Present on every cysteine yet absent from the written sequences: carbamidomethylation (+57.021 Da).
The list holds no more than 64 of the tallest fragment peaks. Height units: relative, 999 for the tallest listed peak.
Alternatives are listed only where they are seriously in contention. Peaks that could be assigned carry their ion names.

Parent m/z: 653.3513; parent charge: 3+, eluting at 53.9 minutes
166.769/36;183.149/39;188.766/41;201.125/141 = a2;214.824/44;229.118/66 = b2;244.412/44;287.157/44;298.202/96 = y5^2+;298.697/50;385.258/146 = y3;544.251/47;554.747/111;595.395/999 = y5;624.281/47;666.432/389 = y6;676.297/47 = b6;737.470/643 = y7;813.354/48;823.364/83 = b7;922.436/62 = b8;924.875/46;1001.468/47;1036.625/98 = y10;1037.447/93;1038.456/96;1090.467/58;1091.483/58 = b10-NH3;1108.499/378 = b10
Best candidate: DLGQFDFVDAIAAPLPLR, 0.99
PTMs: none; Molecular formula: C91H140N22O26; Theoretical neutral mass: 1957.0309 Da; Bonds covered: 9 of 17; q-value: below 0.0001; Organism: Ferrimicrobium acidiphilum

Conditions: The sample was obtained from Ferrimicrobium acidiphilum DSM 19497. The sample: strain: DSM 19497; material: cells. Digestion: trypsin. Acquired on Orbitrap Fusion with HCD.